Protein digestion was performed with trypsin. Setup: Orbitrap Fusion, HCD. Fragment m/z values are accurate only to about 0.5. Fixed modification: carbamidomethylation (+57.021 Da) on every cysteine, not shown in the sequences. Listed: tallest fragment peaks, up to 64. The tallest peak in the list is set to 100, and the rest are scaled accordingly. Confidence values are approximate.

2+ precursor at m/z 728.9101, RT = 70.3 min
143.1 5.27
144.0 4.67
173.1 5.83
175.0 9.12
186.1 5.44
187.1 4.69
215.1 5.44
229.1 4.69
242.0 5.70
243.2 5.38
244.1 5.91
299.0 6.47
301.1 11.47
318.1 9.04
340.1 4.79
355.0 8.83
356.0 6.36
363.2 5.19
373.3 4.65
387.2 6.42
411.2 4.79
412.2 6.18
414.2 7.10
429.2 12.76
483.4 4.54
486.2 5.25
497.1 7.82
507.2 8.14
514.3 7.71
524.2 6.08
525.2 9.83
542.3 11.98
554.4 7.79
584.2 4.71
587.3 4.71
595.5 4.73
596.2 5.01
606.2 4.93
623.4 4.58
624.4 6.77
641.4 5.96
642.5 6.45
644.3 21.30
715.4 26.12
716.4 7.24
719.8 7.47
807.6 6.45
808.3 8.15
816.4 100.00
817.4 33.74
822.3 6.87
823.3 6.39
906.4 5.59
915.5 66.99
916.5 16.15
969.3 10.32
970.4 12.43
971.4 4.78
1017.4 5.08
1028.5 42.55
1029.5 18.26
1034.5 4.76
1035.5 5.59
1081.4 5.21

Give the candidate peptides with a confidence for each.
AGDGQLVTAGSILVR (confident)

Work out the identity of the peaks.
175.0 -> y1, 244.1 -> b3, 301.1 -> b4, 387.2 -> y3, 411.2 -> b5-H2O, 412.2 -> b5-NH3, 429.2 -> b5, 524.2 -> b6-H2O, 525.2 -> b6-NH3, 542.3 -> b6, 587.3 -> y5, 641.4 -> b7, 644.3 -> y6, 715.4 -> y7, 716.4 -> y7 13C, 719.8 -> p-H2O 2+, 816.4 -> y8, 817.4 -> y8 13C, 915.5 -> y9, 916.5 -> y9 13C, 1028.5 -> y10, 1029.5 -> y10 13C

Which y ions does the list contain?
y1, y3, y5, y6, y7, y8, y9 and y10.